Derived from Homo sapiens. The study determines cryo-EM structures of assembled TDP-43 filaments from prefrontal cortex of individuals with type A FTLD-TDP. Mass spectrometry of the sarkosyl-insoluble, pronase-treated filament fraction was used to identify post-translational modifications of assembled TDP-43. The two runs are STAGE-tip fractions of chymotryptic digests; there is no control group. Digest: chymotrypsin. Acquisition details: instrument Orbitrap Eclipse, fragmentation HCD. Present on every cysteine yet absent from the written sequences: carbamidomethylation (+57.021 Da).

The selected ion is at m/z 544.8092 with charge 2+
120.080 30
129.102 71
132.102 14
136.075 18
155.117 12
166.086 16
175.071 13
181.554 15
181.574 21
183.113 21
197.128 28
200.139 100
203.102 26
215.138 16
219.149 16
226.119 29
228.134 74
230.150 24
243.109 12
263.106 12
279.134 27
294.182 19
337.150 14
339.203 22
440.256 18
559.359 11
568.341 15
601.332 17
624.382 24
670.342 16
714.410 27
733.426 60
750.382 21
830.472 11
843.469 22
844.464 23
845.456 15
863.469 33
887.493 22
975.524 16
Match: INQPQLTKF [secure]
Mods: none | Chemical formula: C50H81N13O14 | Calculated monoisotopic mass: 1087.6026 Da | Mass error: +1.1 ppm | Share of listed intensity explained: 38% | Cleavages seen: 5 of 8 | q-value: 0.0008 | Source protein: Phospholipid-transporting ATPase IA (ATP8A1, Q9Y2Q0) | Organism: Homo sapiens | Measured neutral mass: 1087.604 Da | Residues the ladder does not order: P4-T7
Peaks accounted for: 120.080 immonium F | 166.086 y(1) | 200.139 a(2) | 228.134 b(2) | 294.182 y(2) | 339.203 internal-PQL | 568.341 internal-PQLTK | 733.426 y(6) | 843.469 y(7)-H2O | 975.524 y(8)